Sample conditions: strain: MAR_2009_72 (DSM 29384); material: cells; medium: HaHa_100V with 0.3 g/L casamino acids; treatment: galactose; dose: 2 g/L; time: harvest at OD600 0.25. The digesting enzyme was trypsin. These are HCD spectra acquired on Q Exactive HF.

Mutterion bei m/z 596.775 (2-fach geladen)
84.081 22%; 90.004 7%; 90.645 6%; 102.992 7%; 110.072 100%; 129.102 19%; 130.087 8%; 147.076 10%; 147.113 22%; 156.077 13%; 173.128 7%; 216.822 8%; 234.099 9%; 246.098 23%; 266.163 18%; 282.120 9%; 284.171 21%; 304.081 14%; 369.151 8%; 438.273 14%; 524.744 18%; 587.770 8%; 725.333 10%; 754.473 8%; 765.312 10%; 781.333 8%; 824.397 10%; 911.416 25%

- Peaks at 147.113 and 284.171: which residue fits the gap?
  They sit 137.058 apart, and that matches histidine (H) (residue mass 137.059).

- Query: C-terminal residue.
  Lysine, i.e. K.

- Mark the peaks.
  147.113: y1 +K, 284.171: y2 +H, 725.333: y5 +DYY, 824.397: y6 +V, 911.416: y7 +S, 524.744: y8++ +H, 282.120: b3 +GSH, 369.151: b4 +S, 129.102: y1-H2O, 130.087: y1-NH3, 266.163: y2-H2O, 587.770: prec-H2O++, 84.081: imm. K-NH3, 110.072: imm. H

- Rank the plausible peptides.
  GSHSVDYYHK, 0.99

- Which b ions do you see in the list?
  b3 and b4.

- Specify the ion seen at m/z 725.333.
  The peak at m/z 725.333 comes from y5, that is, the last 5 residues (DYYHK), charge 1+.

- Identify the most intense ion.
  The ion at m/z 110.072 is imm. H, corresponding to the immonium ion of histidine.

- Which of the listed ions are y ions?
  y1, y2, y5, y6, y7 and y8.